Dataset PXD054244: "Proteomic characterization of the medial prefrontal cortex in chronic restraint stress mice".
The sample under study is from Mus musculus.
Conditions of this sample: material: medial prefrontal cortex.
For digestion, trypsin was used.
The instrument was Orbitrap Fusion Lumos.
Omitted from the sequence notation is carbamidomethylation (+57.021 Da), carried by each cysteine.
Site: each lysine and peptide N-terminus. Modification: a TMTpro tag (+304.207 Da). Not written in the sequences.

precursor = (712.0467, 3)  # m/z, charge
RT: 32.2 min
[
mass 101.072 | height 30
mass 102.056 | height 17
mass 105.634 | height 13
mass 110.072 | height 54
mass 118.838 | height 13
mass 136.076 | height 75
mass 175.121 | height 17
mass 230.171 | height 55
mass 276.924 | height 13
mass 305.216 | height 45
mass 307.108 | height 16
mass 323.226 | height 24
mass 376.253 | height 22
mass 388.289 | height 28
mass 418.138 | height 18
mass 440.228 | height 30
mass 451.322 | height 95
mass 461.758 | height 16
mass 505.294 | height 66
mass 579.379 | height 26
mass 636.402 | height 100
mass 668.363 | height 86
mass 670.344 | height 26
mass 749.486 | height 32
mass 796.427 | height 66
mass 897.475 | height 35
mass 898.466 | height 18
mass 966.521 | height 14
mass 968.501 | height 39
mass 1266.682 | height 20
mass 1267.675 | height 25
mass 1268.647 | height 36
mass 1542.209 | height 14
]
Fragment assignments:
y1+ +K	451.322
y2+ +Q	579.379
y3+ +G	636.402
y4+ +L	749.486
b1+ +A	376.253
b2+ +E	505.294
b3+ +Y	668.363
b4+ +Q	796.427
b5+ +T	897.475
b6+ +A	968.501
internal-CEQ	418.138
imm. Q	101.072
imm. E	102.056
imm. Y	136.076
intact tag	305.216
Suggested sequence: AEYQTACEQLGQK
Posterior probability: 99%
Formula: C79[13C]14H150N20[15N]4O30S
Intensity explained: 64%
Cleavages seen: 10 of 12
Species: Mus musculus
Precursor neutral mass: 2133.118 Da
Order not shown by the fragments: C7-Q9